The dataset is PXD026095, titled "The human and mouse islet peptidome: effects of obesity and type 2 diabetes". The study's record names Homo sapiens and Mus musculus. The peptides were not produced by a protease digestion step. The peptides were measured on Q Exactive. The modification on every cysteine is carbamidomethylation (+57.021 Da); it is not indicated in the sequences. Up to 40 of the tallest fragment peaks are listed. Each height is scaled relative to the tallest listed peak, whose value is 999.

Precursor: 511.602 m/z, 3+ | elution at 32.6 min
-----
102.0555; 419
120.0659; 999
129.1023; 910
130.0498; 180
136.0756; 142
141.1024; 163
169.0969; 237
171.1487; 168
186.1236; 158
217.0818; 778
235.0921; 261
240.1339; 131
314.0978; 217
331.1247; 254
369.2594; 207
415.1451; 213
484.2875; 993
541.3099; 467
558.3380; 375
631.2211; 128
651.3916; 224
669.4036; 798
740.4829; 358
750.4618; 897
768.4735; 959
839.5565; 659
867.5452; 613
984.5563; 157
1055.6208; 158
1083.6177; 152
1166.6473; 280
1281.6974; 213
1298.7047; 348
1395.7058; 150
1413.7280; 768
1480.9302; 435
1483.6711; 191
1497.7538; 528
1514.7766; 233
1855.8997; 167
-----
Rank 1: RIVDGKVVSETNDT 99%
Modifications: none | Share of listed intensity explained: 63% | Bonds covered: 9 of 13 | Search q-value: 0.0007 | Protein match: Keratin, type I cytoskeletal 18 (KRT18, P05783) | Measured neutral mass: 1531.784 Da | Order not shown by the fragments: R1-V3, S9-E10, T11-N12
Peak assignments: 102.0555: y1-H2O, 120.0659: y1, 186.1236: internal-GK, 217.0818: y2-H2O, 235.0921: y2, 331.1247: y3-H2O, 369.2594: b3, 484.2875: b4, 541.3099: b5, 651.3916: b6-H2O, 669.4036: b6, 750.4618: b7-H2O, 768.4735: b7, 867.5452: b8, 1055.6208: a10, 1083.6177: b10, 1166.6473: b11-H2O, 1298.7047: b12, 1395.7058: b13-H2O, 1413.7280: b13